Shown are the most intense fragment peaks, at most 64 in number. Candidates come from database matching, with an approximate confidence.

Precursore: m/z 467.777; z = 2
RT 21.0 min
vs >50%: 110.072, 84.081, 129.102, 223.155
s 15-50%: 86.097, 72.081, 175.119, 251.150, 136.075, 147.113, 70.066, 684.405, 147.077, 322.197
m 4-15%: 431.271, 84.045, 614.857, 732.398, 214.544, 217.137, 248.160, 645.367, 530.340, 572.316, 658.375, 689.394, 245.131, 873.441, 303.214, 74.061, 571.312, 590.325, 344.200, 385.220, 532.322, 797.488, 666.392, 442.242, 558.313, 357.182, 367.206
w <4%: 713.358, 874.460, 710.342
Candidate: HIISVHTK
ID confidence: tentative, 50%
Competing matches: HILSVHTK - tentative, 50%
Measured neutral mass: 933.539 Da
Peaks accounted for for the leading candidate: 147.113 is y1, 248.160 is y2, 385.220 is y3, 684.405 is y6, 797.488 is y7, 251.150 is b2, 344.200 is b6^2+, 129.102 is y1-18, 367.206 is y3-18, 666.392 is y6-18, 532.322 is b5-18, 223.155 is a2, 72.081 is immonium V, 74.061 is immonium T, 84.081 is immonium K-17, 86.097 is immonium L/I, 110.072 is immonium H

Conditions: Organism: Mus musculus. Sample conditions: material: nuclear extract; extract: GFP-trap immunoprecipitate. The proteins had been digested by trypsin. Note that the data were acquired on Q Exactive HF-X with HCD fragmentation.